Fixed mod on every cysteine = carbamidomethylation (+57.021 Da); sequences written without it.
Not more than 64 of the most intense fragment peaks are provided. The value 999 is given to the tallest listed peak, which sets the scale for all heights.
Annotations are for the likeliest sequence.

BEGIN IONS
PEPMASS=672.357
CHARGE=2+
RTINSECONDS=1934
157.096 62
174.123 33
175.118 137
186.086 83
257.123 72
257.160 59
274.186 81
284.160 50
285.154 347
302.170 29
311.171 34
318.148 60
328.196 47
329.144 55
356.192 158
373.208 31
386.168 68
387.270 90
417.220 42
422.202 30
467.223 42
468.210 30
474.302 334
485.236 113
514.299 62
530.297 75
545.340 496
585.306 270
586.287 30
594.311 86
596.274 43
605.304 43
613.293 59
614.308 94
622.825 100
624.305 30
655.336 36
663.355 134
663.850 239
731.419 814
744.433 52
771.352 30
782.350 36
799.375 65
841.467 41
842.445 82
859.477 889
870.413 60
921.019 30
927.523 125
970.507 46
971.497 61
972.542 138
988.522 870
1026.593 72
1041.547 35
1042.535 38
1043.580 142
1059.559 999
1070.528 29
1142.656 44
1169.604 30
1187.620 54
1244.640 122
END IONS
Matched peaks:
ion	m/z
y9	1059.559
y7	859.477
y8	988.522
y6	731.419
y5	545.340
b3	285.154
y4	474.302
y10-H2O^2	585.306
precursor-NH3^2	663.850
b4	356.192
y1	175.118
precursor-H2O^2	663.355
y11	1244.640
b5	485.236
y11^2	622.825
y11-NH3^2	614.308
y3	387.270
y10^2	594.311
internal GQ	186.086
y7-NH3	842.445
y2	274.186
internal GQA	257.123
internal GQAE	386.168
b7	799.375
b2	157.096
y8-NH3	971.497
b8	870.413
a3	257.160
b6	613.293
internal QAE	329.144
y10	1187.620
a4	328.196
y8-H2O	970.507
b6-NH3	596.274
b5-H2O	467.223
y7-H2O	841.467
y9-NH3	1042.535
b7-NH3	782.350
y9-H2O	1041.547
b11	1169.604
b5-NH3	468.210
b10	1070.528
Best candidate: VGQAEQWASLVR
ID confidence: 99%
Modified residues: none
Formula: C59H94N18O18
Monoisotopic mass: 1342.6993 Da
Intensity explained: 86%
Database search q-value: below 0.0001
Protein: Exodeoxyribonuclease 7 large subunit (xseA, A0A0D8FT59)
Protein positions: 327-338
Species: Ferrimicrobium acidiphilum
Residues the ladder does not order: none
Likely also present: TTVALDTIINQR (2+, m/z 672.88): b3 302.170, b4 373.208, y3 417.220, y6 744.433, y8 972.542, y9 1043.580, y10 1142.656

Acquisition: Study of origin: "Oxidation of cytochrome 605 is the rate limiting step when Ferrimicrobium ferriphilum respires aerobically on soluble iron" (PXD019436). The sample was obtained from Ferrimicrobium acidiphilum DSM 19497. The sample: strain: DSM 19497; material: cells. The proteins were cleaved with trypsin. For these measurements the instrument was Orbitrap Fusion and fragmentation was done by HCD.